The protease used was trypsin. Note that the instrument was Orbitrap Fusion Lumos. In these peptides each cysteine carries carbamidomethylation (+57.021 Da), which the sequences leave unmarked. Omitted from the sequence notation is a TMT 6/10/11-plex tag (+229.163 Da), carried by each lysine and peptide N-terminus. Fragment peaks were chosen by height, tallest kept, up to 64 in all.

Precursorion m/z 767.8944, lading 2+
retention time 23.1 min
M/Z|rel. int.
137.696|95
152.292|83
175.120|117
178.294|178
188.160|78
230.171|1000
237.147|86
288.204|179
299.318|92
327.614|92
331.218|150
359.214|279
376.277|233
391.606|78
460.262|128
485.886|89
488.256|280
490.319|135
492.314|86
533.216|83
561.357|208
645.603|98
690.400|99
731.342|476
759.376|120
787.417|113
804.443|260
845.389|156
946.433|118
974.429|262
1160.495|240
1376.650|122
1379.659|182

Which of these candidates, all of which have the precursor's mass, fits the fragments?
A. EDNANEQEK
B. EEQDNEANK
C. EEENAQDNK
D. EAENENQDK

B
Match counts for b and y ions: 2 for A, 10 for B, 6 for C and 2 for D.

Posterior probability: 99%
Fragment matches:
  230.171 cleaved tag
  331.218 a(1)
  359.214 b(1)
  376.277 y(1)
  460.262 a(2)
  488.256 b(2)
  490.319 y(2)
  561.357 y(3)
  690.400 y(4)
  731.342 b(4)
  759.376 precursor-17^2
  787.417 y(5)-17
  804.443 y(5)
  845.389 b(5)
  946.433 a(6)
  974.429 b(6)